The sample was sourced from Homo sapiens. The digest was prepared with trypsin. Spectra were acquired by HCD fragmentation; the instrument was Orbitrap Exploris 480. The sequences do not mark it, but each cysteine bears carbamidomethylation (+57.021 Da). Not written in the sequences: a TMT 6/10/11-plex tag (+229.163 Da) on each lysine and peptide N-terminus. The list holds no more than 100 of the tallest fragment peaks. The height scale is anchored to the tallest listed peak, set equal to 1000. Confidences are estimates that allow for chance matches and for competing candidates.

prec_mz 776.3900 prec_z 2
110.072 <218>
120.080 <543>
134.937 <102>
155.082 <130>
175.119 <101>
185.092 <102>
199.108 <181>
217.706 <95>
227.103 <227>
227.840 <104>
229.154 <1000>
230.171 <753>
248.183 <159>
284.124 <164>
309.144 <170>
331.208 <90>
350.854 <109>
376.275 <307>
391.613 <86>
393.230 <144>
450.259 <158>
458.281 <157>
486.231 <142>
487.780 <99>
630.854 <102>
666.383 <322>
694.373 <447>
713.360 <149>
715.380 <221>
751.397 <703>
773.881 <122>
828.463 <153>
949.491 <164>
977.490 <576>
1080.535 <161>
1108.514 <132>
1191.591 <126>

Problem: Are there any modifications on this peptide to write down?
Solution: No reportable modification.

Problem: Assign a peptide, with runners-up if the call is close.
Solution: YGPFGPEMTNPL
Probability: 99%

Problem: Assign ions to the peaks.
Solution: imm F (120.080); GP internal (155.082); PE-CO internal (199.108); PE internal (227.103); y2 (229.154); intact tag (230.171); GPE internal (284.124); b1 (393.230); b2 (450.259); a4 (666.383); b4 (694.373); b5 (751.397); a7 (949.491); b7 (977.490)

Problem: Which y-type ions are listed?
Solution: y2.

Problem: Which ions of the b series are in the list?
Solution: b1, b2, b4, b5 and b7.